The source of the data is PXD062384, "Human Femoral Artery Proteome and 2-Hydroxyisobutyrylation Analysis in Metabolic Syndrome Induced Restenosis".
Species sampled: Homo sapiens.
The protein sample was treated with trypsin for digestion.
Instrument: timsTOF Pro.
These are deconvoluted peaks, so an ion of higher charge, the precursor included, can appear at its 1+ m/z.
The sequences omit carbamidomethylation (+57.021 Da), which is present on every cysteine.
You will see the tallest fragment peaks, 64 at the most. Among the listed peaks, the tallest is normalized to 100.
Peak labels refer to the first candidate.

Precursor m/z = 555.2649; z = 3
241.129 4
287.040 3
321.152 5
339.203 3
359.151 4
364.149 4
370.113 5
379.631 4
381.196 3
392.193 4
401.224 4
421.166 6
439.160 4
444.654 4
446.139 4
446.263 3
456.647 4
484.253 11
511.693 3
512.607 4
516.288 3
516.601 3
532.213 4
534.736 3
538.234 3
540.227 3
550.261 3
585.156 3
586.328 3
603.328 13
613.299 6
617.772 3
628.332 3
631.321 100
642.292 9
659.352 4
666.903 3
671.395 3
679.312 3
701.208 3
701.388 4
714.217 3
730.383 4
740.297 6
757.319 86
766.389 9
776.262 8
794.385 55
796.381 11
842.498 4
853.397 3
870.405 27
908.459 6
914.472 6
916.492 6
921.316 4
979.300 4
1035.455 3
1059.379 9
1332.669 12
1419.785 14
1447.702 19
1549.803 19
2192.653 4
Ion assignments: {"b2-NH3": 241.13, "y3": 392.19, "b4": 484.25, "y4-NH3": 538.23, "a5": 603.33, "b5": 631.32, "y5": 642.29, "y6-NH3": 740.30, "y6": 757.32, "a6": 766.39, "b6": 794.39, "y7": 870.41}
Candidates:
  TRPEFYLN(+0.98)SYMNK - confident, 98%
Modifications: deamidation on N8 | Molecular formula: C75H110N18O23S | Matched intensity: 55% | Protein match: Collagen alpha-3(VI) chain (COL6A3, P12111) | Measured neutral mass: 1662.773 Da | Order not fixed by the main ion series: T1-E4, S9-Y10, M11-K13